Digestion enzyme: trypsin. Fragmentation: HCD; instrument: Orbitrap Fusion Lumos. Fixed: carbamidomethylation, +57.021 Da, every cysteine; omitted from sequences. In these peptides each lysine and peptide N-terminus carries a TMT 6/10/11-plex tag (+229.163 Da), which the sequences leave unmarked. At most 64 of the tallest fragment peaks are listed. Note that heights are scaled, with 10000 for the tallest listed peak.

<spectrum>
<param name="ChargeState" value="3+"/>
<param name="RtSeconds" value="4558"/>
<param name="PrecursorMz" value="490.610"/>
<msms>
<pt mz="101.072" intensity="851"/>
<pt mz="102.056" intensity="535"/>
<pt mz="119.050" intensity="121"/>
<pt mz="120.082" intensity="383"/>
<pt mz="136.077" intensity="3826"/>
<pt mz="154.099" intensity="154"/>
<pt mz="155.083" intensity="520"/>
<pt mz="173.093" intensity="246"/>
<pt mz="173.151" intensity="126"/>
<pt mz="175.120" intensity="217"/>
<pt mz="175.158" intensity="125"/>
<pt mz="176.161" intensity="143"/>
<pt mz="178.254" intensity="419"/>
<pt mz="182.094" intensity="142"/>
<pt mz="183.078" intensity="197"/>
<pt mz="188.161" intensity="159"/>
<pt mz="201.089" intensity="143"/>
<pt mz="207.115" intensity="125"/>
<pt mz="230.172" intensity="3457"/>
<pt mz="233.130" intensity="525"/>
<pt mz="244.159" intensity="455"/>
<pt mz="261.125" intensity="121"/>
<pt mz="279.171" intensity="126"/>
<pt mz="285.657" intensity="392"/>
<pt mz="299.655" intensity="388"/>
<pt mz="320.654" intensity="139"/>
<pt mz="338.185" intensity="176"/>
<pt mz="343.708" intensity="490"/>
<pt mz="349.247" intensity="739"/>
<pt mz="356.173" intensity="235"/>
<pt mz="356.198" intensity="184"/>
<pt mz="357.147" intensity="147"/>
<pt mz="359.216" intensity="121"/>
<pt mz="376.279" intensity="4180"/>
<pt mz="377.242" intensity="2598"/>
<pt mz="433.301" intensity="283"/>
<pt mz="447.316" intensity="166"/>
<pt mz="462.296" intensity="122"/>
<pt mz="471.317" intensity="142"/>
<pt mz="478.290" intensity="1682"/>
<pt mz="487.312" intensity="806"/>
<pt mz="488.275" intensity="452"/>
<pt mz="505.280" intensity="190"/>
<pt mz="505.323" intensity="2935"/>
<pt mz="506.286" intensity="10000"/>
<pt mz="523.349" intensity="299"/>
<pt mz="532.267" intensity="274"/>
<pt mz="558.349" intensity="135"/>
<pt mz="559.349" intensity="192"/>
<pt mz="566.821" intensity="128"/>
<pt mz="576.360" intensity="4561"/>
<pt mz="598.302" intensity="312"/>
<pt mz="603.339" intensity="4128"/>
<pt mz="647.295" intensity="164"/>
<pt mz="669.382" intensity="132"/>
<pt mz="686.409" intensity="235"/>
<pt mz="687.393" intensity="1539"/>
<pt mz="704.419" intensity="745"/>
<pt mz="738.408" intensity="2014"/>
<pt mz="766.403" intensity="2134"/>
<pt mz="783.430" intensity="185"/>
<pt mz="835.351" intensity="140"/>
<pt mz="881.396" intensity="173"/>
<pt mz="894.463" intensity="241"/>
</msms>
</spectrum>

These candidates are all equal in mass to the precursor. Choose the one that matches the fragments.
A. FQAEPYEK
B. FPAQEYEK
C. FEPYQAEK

Final answer: C, FEPYQAEK. Matching b and y ions: 4 for A, 3 for B and 9 for C.

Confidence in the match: very strong, 99%
What each peak is: 101.07 imm(Q); 102.06 imm(E); 120.08 imm(F); 136.08 imm(Y); 173.09 int. AE-CO; 183.08 int. AE-H2O; 201.09 int. AE; 230.17 whole tag; 233.13 int. PY-CO; 244.16 y(2)-H2O++; 261.13 int. PY; 343.71 y(4)-H2O++; 349.25 a(1)+; 376.28 y(1)+; 377.24 b(1)+; 478.29 a(2)+; 487.31 y(2)-H2O+; 488.28 b(2)-H2O+; 505.32 y(2)+; 506.29 b(2)+; 558.35 y(3)-H2O+; 576.36 y(3)+; 603.34 b(3)+; 686.41 y(4)-H2O+; 687.39 y(4)-NH3+; 704.42 y(4)+; 738.41 a(4)+; 766.40 b(4)+; 894.46 b(5)+